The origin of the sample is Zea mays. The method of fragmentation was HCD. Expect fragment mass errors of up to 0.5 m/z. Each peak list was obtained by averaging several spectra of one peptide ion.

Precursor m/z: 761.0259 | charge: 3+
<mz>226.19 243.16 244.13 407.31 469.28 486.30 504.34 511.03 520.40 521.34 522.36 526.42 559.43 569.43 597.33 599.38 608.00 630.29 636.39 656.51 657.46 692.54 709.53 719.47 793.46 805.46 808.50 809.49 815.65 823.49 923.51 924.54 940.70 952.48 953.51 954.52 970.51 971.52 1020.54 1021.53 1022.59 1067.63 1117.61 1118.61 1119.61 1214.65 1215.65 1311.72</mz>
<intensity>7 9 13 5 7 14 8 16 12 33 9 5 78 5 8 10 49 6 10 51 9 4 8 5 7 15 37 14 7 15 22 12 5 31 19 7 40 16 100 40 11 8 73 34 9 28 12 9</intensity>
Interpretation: DQNQIHSFPPPPDATDAFQR
Confidence: 99%
Formula: C100H145N29O33
Calculated monoisotopic mass: 2280.0560 Da
Share of listed intensity explained: 85%
Bond coverage: 11 of 19
Peaks accounted for: 226.19 b2-H2O, 244.13 b2, 469.28 b4-NH3, 486.30 b4, 504.34 y4-NH3, 511.03 y9++, 521.34 y4, 522.36 y4 isotope, 559.43 y10++, 599.38 b5, 608.00 y11++, 636.39 y5, 656.51 y12++, 805.46 b7-H2O, 808.50 y7, 809.49 y7 isotope, 823.49 b7 or b15++, 923.51 y8, 924.54 y8 isotope, 952.48 b8-H2O, 970.51 b8, 971.52 b8 isotope, 1020.54 y9, 1021.53 y9 isotope, 1067.63 b9, 1117.61 y10, 1118.61 y10 isotope, 1214.65 y11, 1215.65 y11 isotope, 1311.72 y12